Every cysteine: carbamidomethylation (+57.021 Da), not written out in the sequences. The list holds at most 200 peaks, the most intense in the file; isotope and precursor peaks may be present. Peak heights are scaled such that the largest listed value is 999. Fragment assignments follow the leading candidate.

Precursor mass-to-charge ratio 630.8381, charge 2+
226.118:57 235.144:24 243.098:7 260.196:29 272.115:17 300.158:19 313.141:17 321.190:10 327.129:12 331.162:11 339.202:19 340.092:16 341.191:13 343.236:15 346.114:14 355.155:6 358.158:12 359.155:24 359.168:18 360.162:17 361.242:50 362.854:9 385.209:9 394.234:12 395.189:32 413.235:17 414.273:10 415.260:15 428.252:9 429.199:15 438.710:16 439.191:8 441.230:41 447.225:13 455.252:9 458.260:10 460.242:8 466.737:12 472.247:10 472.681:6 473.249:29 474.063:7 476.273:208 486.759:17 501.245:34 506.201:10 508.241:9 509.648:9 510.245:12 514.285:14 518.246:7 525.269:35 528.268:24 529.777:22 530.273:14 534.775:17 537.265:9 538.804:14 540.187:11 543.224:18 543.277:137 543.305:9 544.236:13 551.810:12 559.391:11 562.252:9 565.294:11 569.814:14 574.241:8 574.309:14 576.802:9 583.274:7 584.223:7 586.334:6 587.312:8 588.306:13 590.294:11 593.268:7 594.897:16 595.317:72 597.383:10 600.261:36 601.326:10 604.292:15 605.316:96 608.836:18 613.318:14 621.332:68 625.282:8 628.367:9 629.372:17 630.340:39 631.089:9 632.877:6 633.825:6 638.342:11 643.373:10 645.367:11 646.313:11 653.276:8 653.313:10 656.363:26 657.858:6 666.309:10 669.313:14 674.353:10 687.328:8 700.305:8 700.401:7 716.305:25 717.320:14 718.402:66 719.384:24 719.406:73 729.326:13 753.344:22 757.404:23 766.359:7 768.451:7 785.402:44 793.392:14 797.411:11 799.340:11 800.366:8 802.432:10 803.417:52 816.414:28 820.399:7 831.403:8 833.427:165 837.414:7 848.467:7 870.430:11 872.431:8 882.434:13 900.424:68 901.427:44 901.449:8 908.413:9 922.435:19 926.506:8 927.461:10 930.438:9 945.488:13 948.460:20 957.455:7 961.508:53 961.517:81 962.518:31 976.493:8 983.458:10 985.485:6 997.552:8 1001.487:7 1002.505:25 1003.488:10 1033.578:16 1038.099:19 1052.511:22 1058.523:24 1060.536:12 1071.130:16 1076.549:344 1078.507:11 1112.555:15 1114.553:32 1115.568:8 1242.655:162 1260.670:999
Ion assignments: y2 = 260.20, b3 = 300.16, y3-H2O = 343.24, int. DKD = 359.16, y3 = 361.24, b4 = 428.25, y4-H2O = 458.26, y4 = 476.27, b9++ = 501.25, b5-H2O = 525.27, y9-H2O++ = 529.78, b5 = 543.28, y5-H2O = 587.31, y10++ = 595.32, y5 = 605.32, a6 = 628.37, b6-H2O = 638.34, b6 = 656.36, y6-H2O = 700.40, y6 = 718.40, a7 = 757.40, b7 = 785.40, y7-NH3 = 816.41, y7 = 833.43, a8 = 872.43, b8-H2O = 882.43, b8 = 900.42, b8 M+1 = 901.43, y8 = 961.52, y8 M+1 = 962.52, b9-H2O = 983.46, b9 = 1001.49, y9-H2O = 1058.52, y9 = 1076.55, b10 = 1114.55, precursor = 1260.67
Best candidate: ALDKDLEN[+0.9840]TLK
Est. probability: 99%
Error: +0.6 ppm
Explained intensity: 57%
Cleavages seen: 10 of 10
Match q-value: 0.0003
Protein: ATP synthase subunit alpha (atpA, B8H5I2)
Location: 489-499

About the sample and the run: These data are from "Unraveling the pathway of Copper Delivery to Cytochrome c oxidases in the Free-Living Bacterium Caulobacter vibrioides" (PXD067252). organism=Caulobacter vibrioides NA1000. Recorded for this sample: strain: NA1000; material: whole cells. Digested with trypsin. Run on timsTOF Pro.